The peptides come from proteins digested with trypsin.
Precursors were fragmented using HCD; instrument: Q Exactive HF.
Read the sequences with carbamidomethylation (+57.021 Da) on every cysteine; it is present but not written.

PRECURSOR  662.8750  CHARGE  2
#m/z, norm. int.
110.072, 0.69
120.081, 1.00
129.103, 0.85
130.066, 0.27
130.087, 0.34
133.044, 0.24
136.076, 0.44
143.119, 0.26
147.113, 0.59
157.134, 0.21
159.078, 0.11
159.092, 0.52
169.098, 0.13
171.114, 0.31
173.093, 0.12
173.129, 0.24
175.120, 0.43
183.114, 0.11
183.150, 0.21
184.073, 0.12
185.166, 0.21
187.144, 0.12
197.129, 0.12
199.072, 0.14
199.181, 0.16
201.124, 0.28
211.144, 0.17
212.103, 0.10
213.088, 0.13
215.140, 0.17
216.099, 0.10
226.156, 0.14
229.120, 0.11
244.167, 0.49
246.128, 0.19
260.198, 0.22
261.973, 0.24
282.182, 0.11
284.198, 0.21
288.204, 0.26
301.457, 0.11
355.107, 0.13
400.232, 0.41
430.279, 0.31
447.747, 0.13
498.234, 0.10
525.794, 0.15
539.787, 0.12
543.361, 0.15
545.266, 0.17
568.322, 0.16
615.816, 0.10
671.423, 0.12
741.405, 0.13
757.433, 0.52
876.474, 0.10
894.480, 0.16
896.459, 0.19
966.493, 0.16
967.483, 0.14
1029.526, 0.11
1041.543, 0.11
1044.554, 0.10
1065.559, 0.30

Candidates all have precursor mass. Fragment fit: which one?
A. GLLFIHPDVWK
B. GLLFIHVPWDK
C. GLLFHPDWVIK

The answer is GLLFHPDWVIK, option C.

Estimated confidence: secure
Peak assignments: 110.072 immonium H, 120.081 immonium F, 129.103 y1-18, 130.087 y1-17, 143.119 a2, 147.113 y1, 159.092 immonium W, 171.114 b2, 260.198 y2, 284.198 b3, 447.747 y7^2+, 498.234 int. PDWV, 568.322 b5, 757.433 y6, 876.474 y7-18, 894.480 y7, 966.493 b8, 1041.543 y8, 1065.559 b9